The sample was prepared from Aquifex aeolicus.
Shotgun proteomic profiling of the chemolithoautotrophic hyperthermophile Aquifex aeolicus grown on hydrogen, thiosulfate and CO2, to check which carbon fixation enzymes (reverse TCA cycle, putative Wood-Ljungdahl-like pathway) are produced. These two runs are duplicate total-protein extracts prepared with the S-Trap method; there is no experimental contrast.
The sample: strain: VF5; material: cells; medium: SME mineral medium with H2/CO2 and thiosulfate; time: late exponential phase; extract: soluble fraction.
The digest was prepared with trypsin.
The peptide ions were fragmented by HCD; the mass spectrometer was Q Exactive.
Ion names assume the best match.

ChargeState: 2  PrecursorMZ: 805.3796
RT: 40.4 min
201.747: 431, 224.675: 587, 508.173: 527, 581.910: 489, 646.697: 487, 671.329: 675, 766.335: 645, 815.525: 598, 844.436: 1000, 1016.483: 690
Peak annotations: 844.436 is y6, 1016.483 is y8 +GD, 766.335 is b7
Sequence: GYHHVGDPWKEER (0.60); or something unlisted (0.40)
Neutral mass: 1608.745 Da